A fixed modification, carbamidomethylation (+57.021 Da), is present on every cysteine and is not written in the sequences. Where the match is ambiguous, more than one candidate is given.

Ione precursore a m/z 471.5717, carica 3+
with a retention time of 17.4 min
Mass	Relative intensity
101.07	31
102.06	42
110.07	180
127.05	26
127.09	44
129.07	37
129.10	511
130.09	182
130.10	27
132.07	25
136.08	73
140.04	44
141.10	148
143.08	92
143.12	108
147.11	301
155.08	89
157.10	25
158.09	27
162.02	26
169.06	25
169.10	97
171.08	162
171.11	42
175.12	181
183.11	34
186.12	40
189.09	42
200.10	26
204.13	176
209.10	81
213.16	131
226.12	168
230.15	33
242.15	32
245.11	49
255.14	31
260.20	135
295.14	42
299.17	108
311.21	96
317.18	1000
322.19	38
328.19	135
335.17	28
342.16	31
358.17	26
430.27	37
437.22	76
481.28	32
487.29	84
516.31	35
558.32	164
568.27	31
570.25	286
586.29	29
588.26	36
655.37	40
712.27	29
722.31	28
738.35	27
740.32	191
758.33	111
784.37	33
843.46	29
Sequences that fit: {"EGTKGDP[+15.9949]GPAGLP[+15.9949]GK": 0.75}
Matched peaks: {"int. AG-CO": 101.07, "a1": 102.06, "int. GP-CO": 127.09, "int. AG": 129.07, "y1-H2O": 129.10, "y1-NH3": 130.09, "int. PA-CO": 141.10, "int. P[+15.9949]G-CO": 143.08, "int. GL-CO": 143.12, "y1": 147.11, "int. GP": 155.08, "b2-H2O": 169.06, "int. PA": 169.10, "int. P[+15.9949]G": 171.08, "int. GL": 171.11, "y2-H2O": 186.12, "y2": 204.13, "int. GPA": 226.12, "int. TK": 230.15, "int. AGL": 242.15, "y3-H2O": 299.17, "y3": 317.18, "y7++": 328.19, "b7-H2O++": 342.16, "y4": 430.27, "y5": 487.29, "y6": 558.32, "b6-H2O": 570.25, "b6": 588.26, "y7": 655.37, "b8-H2O": 740.32, "b8": 758.33}

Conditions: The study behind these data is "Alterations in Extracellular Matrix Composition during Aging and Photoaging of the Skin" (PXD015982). organism=Homo sapiens. Recorded for this sample: material: skin, inner arm (sun-protected). Protease for the digest: trypsin. The instrument used was LTQ Orbitrap Velos.